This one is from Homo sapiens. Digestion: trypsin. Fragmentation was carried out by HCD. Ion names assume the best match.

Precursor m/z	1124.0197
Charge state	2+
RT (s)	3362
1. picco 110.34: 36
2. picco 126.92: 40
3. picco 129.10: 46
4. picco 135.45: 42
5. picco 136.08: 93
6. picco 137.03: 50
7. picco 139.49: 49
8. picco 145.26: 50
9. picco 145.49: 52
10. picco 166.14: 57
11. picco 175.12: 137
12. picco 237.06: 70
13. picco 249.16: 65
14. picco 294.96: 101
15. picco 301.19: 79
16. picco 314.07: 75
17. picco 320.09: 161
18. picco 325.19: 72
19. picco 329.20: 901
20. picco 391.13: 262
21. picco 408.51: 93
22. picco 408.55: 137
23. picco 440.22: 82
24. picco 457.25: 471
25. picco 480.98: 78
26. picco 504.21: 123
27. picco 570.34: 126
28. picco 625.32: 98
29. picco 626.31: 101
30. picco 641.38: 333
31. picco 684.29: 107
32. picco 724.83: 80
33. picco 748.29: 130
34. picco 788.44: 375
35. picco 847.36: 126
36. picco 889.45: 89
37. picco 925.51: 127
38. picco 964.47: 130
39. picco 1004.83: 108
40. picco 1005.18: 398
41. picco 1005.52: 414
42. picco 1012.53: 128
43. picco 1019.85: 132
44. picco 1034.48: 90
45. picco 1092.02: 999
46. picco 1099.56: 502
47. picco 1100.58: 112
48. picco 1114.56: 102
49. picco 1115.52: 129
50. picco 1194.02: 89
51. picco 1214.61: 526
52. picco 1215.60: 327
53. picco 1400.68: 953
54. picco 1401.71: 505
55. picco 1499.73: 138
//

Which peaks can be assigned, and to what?
y1 = 175.12, b3 = 320.09, y3 = 329.20, b4 = 391.13, y4-NH3 = 440.22, y4 = 457.25, b5 = 504.21, y5 = 570.34, y6 = 641.38, b7 = 748.29, y7 = 788.44, b8 = 847.36, y8 = 925.51, y17 2+ = 964.47, y9 = 1012.53, p-CH4SO 2+ = 1092.02, y10 = 1099.56, p-NH3 2+ = 1115.52, y11 = 1214.61, y12 = 1400.68, y13 = 1499.73

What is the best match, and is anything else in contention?
DGM[Oxidation]ALDEVWDSSHFALQPGR
Probability: 0.99

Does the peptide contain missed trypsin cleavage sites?
Missed cleavages: none.